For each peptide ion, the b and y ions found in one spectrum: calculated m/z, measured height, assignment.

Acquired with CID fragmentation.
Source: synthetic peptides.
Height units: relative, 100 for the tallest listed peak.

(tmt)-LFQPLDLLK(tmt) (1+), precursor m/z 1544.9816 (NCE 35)
489.360 = 4 "y2"
490.323 = 6 "b2"
602.444 = 35 "y3"
618.381 = 29 "b3"
715.434 = 2 "b4"
717.471 = 10 "y4"
828.518 = 11 "b5"
830.555 = 2 "y5"
927.608 = 61 "y6"
943.545 = 100 "b6"
1055.666 = 7 "y7"
1056.629 = 44 "b7"
1169.713 = 60 "b8"
1202.735 = 27 "y8"

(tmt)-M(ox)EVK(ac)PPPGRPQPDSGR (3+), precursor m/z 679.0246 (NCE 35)
319.172 = 45 "y3"
377.206 = 1 "b1"
388.215 = 2 "b4^2"
506.248 = 4 "b2"
531.252 = 2 "y5"
582.299 = 1 "y11^2"
605.317 = 2 "b3"
630.826 = 13 "y12^2"
640.355 = 7 "b9^2"
715.879 = 4 "y13^2"
752.911 = 3 "b11^2"
756.363 = 11 "y7"
765.413 = 17 "y14^2"
775.422 = 13 "b4"
829.934 = 10 "y15^2"
858.951 = 100 "b13^2"
872.475 = 1 "b5"
902.467 = 1 "b14^2"
930.977 = 2 "b15^2"

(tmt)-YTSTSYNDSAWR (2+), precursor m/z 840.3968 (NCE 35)
361.198 = 2 "y2"
393.234 = 13 "b1"
432.235 = 2 "y3"
494.281 = 9 "b2"
519.267 = 84 "y4"
581.313 = 9 "b3"
634.294 = 4 "y5"
682.361 = 10 "b4"
748.337 = 5 "y6"
769.393 = 10 "b5"
911.401 = 6 "y7"
932.456 = 7 "b6"
998.433 = 13 "y8"
1046.499 = 10 "b7"
1099.480 = 12 "y9"
1161.526 = 100 "b8"
1186.512 = 19 "y10"
1248.558 = 7 "b9"
1287.560 = 33 "y11"
1319.595 = 19 "b10"
1505.675 = 9 "b11"

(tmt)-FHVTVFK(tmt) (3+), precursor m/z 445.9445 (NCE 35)
257.652 = 9 "b2^2"
262.176 = 3 "y2^2"
307.187 = 21 "b3^2"
311.710 = 4 "y3^2"
357.710 = 75 "b4^2"
362.234 = 5 "y4^2"
376.276 = 29 "y1"
377.239 = 7 "b1"
407.245 = 16 "b5^2"
411.768 = 3 "y5^2"
480.779 = 6 "b6^2"
514.298 = 38 "b2"
523.344 = 100 "y2"
613.366 = 19 "b3"
622.413 = 35 "y3"
714.414 = 4 "b4"
723.460 = 20 "y4"
813.482 = 2 "b5"

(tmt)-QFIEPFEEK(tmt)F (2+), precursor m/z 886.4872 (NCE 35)
358.229 = 21 "b1"
505.297 = 33 "b2"
523.344 = 22 "y2"
577.800 = 1 "y7^2"
618.381 = 31 "b3"
634.342 = 4 "y8^2"
652.387 = 21 "y3"
707.876 = 2 "y9^2"
747.424 = 79 "b4"
781.429 = 9 "y4"
803.948 = 61 "b9^2"
844.477 = 3 "b5"
928.498 = 4 "y5"
991.545 = 4 "b6"
1025.551 = 100 "y6"
1120.588 = 14 "b7"
1154.593 = 32 "y7"
1249.630 = 16 "b8"
1267.677 = 21 "y8"
1414.746 = 26 "y9"

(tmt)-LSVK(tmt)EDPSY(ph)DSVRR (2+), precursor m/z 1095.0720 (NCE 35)
517.320 = 6 "y4"
875.377 = 2 "y6"
886.613 = 3 "b4"
923.949 = 1 "y13^2"
962.409 = 13 "y7"
1008.016 = 2 "b13^2"
1015.655 = 12 "b5"
1059.462 = 55 "y8"
1130.682 = 100 "b6"
1174.489 = 3 "y9"
1672.823 = 7 "b10"